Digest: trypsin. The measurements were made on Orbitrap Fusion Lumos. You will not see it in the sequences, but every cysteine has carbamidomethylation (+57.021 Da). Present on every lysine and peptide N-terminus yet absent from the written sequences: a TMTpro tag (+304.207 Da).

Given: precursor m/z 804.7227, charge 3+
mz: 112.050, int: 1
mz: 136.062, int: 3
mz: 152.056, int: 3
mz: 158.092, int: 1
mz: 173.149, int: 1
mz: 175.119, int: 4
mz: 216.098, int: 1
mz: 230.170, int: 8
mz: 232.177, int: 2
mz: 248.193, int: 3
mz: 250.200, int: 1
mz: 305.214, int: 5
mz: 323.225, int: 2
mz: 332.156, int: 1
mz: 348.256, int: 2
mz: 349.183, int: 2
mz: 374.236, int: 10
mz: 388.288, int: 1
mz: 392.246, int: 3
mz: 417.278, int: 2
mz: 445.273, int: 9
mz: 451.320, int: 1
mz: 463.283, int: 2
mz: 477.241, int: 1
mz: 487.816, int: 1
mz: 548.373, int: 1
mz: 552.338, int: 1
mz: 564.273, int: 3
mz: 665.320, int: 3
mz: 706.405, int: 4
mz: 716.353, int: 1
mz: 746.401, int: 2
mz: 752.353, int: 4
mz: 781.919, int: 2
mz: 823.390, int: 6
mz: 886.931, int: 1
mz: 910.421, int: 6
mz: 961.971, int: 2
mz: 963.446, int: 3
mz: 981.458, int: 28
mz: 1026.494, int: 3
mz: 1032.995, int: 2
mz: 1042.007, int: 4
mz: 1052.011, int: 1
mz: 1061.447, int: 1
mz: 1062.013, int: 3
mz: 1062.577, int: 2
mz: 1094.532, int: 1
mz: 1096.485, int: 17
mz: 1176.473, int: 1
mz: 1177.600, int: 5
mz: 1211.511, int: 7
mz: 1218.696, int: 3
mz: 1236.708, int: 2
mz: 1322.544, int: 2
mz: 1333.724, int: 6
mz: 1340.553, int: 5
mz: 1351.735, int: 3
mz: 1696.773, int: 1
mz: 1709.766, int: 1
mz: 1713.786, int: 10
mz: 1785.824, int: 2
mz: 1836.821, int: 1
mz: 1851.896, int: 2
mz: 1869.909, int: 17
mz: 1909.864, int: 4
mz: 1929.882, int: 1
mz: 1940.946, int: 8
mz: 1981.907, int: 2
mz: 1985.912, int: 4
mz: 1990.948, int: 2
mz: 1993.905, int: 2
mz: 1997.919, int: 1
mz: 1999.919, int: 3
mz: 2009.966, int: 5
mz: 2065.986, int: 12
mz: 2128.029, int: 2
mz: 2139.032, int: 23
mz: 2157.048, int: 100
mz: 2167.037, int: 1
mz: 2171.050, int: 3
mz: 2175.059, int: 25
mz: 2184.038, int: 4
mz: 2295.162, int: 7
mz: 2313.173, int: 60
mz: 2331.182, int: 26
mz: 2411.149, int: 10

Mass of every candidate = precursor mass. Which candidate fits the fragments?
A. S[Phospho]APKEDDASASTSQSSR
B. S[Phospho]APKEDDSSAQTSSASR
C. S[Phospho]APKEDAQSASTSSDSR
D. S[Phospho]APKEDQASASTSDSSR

The answer is A, S[Phospho]APKEDDASASTSQSSR. b and y ion matches: 16 for A, 9 for B, 7 for C and 8 for D.

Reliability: 99%
Peak assignments: y1 175.119; y3 349.183; y4 477.241; y5 564.273; y6 665.320; y7 752.353; y8 823.390; y9 910.421; y10 981.458; y11 1096.485; y12 1211.511; y13 1340.553; y14(2+) 886.931; y15 1869.909; y16 1940.946; b7(2+) 716.353; y1-17 158.092; y3-17 332.156; y10-18 963.446; y13-18 1322.544; y15-18 1851.896; y16-18(2+) 961.971; b2-98 445.273; b4-98(2+) 487.816; b5-98(2+) 552.338; b6-98 1218.696; b7-98 1333.724; b9-98(2+) 746.401; b10-98(2+) 781.919; whole tag 305.214